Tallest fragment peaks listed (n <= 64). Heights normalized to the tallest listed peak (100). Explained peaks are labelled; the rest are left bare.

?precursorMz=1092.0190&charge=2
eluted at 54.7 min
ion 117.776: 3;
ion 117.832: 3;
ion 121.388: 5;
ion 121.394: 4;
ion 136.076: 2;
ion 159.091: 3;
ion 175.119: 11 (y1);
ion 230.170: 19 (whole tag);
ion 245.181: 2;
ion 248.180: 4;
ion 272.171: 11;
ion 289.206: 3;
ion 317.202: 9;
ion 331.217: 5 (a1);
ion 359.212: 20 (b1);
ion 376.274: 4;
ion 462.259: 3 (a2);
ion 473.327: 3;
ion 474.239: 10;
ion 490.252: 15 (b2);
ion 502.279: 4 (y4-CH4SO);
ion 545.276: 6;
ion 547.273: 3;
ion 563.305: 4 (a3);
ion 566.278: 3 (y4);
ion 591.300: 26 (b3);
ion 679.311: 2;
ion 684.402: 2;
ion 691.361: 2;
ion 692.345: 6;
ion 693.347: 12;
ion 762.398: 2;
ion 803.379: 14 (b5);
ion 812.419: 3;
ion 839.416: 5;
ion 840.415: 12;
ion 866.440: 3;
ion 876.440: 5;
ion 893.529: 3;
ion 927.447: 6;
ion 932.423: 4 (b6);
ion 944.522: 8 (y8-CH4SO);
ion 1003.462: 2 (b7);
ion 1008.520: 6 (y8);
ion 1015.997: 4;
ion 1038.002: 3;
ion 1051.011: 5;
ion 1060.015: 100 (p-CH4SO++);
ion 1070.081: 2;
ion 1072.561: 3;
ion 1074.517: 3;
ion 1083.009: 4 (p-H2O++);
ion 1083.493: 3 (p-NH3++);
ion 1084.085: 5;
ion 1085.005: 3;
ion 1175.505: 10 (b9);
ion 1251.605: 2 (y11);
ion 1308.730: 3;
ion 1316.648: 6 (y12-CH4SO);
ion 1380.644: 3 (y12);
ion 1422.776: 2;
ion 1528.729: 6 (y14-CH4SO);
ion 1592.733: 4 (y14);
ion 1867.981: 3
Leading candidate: (tmt)-EMTPDEAGDSLLEMM(ox)LR - 0.50 or (tmt)-EMTPDEAGDSLLEM(ox)MLR - 0.50
From protein: D-galactarate dehydratase (DQK91_14340, A0A6P1ZDD1); Protein positions: 344-360; Organism: Oceanidesulfovibrio marinus; Observed mass: 2182.023 Da

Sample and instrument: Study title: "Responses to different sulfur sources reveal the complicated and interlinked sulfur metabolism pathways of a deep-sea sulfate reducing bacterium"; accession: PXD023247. The sample material stems from Oceanidesulfovibrio marinus. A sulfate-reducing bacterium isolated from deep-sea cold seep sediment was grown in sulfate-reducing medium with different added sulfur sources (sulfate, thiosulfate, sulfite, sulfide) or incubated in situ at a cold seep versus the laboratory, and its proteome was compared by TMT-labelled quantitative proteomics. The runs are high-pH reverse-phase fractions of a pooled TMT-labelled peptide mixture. Conditions of this sample: run type: fraction series; strain: CS1; material: cells. The peptides come from proteins digested with trypsin. Note that the data were acquired on Q Exactive Plus with HCD fragmentation.